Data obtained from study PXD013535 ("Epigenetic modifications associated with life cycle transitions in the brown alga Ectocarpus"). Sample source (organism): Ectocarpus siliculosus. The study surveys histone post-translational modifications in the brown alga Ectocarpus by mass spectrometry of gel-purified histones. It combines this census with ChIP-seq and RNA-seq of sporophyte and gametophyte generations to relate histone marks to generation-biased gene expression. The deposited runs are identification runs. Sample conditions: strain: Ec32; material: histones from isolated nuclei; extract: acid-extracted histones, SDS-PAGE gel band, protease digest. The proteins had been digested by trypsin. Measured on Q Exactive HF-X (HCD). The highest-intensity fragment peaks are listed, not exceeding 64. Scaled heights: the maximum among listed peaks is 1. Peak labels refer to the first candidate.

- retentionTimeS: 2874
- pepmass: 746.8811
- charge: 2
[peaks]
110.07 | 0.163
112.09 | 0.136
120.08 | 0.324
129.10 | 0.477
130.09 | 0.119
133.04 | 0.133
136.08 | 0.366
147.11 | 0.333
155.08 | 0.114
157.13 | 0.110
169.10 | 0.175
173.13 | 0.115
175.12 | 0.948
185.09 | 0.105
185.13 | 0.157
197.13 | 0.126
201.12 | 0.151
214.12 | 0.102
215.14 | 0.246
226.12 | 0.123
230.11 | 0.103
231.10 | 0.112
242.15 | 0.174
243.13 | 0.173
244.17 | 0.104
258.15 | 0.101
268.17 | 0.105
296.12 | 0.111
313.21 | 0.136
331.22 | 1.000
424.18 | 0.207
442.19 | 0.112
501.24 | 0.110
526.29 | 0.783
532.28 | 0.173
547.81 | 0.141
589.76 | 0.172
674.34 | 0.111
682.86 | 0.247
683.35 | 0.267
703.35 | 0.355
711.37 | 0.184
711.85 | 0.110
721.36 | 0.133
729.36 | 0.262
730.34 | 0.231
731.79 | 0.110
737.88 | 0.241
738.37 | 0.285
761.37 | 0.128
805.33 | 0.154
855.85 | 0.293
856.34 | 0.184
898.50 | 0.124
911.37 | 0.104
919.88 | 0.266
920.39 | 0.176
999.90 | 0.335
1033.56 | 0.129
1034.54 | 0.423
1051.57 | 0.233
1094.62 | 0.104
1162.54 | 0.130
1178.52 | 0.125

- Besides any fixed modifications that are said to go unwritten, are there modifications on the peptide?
  No modification to report.

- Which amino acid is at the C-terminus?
  It is arginine (R).

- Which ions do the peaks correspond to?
  175.12 is y1 +R, 331.22 is y2 +R, 1051.57 is y8, 526.29 is y8²⁺, 682.86 is y11²⁺ +PSE, 711.37 is y12²⁺ +G, 226.12 is b3 +AGP, 442.19 is b5 +SE, 1162.54 is b11, 1033.56 is y8-H2O, 1034.54 is y8-NH3, 674.34 is y11-NH3²⁺, 424.18 is b5-H2O, 737.88 is parent-H2O²⁺, 738.37 is parent-NH3²⁺, 155.08 is GP internal, 185.09 is PS internal, 721.36 is PYVVFD internal, 112.09 is immonium R-NH3, 120.08 is immonium F, 136.08 is immonium Y, 683.35 is y11²⁺ 13C

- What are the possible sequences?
  1. AGPSEPYVVFDRR [high, 99%]

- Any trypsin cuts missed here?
  After R12; 1 in total.